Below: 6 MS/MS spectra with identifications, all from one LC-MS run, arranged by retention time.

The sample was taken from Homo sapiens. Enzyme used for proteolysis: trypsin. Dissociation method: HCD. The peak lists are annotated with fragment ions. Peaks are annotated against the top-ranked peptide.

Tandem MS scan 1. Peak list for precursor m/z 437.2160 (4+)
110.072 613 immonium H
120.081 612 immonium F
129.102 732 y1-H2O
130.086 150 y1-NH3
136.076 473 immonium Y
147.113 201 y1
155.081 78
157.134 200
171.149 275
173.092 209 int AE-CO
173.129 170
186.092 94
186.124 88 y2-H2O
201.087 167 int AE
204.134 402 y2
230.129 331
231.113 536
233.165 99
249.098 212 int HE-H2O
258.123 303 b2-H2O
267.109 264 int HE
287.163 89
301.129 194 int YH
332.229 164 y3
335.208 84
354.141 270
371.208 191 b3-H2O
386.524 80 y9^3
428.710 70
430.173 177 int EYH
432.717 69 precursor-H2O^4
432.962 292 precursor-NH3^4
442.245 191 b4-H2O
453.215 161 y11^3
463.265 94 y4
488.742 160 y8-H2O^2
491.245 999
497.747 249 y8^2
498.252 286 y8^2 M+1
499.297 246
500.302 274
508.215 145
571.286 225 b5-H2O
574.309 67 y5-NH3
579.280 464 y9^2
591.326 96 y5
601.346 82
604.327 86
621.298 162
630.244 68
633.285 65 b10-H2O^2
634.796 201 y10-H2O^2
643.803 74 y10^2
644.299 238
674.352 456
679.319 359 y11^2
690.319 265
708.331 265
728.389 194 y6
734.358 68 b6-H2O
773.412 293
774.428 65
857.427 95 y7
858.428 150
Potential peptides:
1. QFLAEYHEHQMKGK - confident
Modified residues: none
Error: -0.4 ppm
Protein match: Serine protease HTRA4 (HTRA4, P83105)
Observed mass: 1744.835 Da

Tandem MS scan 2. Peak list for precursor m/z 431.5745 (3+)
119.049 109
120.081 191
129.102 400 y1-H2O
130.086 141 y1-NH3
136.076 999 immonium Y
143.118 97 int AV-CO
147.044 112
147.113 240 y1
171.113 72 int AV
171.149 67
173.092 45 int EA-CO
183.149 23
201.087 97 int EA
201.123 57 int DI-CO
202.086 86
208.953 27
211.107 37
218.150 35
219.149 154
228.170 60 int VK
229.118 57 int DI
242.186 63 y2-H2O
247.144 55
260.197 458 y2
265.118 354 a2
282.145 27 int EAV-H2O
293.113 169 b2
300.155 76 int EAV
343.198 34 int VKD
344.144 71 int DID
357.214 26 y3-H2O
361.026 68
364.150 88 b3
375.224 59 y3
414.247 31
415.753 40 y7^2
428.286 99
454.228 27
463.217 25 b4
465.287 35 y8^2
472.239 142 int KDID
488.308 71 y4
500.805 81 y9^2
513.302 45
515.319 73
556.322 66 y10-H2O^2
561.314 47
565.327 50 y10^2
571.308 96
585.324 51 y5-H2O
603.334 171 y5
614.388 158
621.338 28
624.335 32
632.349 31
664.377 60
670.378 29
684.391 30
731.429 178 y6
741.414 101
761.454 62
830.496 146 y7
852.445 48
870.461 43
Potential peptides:
1. YEAVVKDIDLK - confident
Modified residues: none
Error: -0.5 ppm
Protein match: Serine protease HTRA4 (HTRA4, P83105)
Observed mass: 1291.702 Da

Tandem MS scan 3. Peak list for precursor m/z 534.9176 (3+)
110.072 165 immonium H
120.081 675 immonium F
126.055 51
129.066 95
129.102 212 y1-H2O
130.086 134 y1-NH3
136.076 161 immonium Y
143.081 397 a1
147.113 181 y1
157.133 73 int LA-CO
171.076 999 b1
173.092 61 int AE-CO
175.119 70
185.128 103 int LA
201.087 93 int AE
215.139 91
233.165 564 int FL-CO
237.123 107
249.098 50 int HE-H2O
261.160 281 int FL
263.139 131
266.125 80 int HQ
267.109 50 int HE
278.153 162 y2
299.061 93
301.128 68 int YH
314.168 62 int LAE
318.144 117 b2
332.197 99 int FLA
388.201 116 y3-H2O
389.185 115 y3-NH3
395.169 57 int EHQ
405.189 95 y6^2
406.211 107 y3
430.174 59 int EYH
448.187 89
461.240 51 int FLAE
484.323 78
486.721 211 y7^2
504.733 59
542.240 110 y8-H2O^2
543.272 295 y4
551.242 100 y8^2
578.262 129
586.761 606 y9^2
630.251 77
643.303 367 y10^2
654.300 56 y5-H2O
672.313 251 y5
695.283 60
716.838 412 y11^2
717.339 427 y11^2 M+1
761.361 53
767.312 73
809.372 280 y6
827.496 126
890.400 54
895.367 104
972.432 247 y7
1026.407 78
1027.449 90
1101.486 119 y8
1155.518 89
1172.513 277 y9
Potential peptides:
1. (ac)-QFLAEYHEHQMK - confident
Modified residues: acetylation on the N-terminus
Error: +0.8 ppm
Protein match: Serine protease HTRA4 (HTRA4, P83105)
Observed mass: 1601.731 Da

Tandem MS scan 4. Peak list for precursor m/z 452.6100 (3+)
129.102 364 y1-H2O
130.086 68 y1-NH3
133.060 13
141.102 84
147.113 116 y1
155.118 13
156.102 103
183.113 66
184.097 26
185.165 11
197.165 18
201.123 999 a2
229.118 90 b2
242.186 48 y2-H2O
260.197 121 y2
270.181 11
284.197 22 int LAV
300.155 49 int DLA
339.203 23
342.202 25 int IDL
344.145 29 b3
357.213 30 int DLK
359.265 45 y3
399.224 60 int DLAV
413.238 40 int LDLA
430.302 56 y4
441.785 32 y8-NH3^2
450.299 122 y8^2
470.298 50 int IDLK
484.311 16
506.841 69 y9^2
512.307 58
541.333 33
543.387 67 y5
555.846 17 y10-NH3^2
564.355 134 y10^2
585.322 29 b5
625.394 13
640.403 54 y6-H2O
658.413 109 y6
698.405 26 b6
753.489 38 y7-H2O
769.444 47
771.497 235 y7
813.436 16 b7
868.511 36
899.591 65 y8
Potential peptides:
1. DIDLKLDLAVIK - confident
Modified residues: none
Error: +0.7 ppm
Protein match: Serine protease HTRA4 (HTRA4, P83105)
Observed mass: 1354.808 Da

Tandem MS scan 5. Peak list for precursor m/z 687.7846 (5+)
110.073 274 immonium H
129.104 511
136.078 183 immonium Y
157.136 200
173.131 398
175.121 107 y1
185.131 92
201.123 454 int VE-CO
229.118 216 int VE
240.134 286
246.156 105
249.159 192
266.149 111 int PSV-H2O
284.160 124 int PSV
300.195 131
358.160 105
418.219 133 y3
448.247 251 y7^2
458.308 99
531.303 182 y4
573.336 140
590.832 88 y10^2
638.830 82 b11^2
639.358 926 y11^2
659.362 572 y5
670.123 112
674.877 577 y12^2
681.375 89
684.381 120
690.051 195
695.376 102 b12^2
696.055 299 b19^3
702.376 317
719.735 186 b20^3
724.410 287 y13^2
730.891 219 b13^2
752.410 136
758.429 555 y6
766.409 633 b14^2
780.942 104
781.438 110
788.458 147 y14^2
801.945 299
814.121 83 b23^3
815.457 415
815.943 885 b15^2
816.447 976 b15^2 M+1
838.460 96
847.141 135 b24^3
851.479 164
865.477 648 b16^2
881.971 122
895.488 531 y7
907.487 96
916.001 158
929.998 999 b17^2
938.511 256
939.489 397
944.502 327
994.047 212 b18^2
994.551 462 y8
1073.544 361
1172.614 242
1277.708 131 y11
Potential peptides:
1. SAGPLRRNYNFIAAVVEKVAPSVVHVQLWGR via the M+1 peak - probable
Modified residues: none
Protein match: Serine protease HTRA4 (HTRA4, P83105)
Observed mass: 3433.887 Da (M+1 peak)

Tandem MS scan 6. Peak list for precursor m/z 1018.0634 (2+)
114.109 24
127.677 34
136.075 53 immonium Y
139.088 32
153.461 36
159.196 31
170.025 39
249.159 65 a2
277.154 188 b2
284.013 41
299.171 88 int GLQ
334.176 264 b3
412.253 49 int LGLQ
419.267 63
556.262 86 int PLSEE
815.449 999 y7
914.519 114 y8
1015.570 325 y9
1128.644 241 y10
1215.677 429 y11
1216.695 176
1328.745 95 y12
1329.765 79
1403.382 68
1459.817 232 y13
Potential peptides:
1. YLGLQMLSLTVPLSEELK via the M+1 peak - probable
Modified residues: none
Protein match: Serine protease HTRA4 (HTRA4, P83105)
Observed mass: 2034.112 Da (M+1 peak)